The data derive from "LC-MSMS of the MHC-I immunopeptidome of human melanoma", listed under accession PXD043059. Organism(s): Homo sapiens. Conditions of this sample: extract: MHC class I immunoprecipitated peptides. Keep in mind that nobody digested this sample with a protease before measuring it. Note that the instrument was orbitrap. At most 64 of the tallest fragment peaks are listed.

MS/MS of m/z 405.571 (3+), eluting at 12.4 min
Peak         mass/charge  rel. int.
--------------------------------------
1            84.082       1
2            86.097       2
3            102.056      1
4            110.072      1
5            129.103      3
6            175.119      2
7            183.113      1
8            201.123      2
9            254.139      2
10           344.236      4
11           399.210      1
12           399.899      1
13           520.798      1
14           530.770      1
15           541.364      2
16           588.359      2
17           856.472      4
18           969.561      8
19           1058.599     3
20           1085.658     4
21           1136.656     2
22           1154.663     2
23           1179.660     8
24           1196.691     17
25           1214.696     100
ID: EVIRERKER (confidence 0.90)
Modifications: none; Cleavages seen: 3 of 8; Organism: Homo sapiens; Observed mass: 1213.691 Da
Ion assignments:
175.119	y1
588.359	y4
1085.658	y8
520.798	b8 2+
856.472	y6-NH3
969.561	y7-NH3
102.056	a1
201.123	a2
399.899	p-NH3 3+
1214.696	p
84.082	K-NH3 immonium
86.097	L/I immonium